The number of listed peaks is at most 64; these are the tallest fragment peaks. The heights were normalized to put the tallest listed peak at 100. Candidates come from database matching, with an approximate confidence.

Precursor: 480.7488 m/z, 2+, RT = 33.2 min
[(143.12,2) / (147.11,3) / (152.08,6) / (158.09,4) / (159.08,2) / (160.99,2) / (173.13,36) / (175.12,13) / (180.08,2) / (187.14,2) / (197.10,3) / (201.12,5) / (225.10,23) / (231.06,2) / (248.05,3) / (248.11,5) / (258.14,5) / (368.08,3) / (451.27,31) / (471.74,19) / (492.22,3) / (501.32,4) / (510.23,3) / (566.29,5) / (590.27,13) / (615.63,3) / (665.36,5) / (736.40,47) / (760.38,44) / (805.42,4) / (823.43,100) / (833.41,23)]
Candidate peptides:
* HSAVDYIR (prob. 0.99)
Calculated monoisotopic mass: 959.4825 Da | Intensity explained: 63% | Backbone bonds with an ion: 6 of 7 | Neutral mass: 959.483 Da
Matched peaks:
ion	m/z
y7	823.43
y6	736.40
y3	451.27
b2	225.10
parent-H2O++	471.74
y1	175.12
y4	566.29
y5	665.36
internal SAV	258.14
y7-H2O	805.42
y1-NH3	158.09
b5-H2O	492.22
b5	510.23
a2	197.10
internal SA	159.08

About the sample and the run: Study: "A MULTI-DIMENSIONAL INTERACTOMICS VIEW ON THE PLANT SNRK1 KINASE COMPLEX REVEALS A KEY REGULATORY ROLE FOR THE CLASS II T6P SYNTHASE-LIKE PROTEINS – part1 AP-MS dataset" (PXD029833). Taxon: Arabidopsis thaliana. Enzyme: trypsin.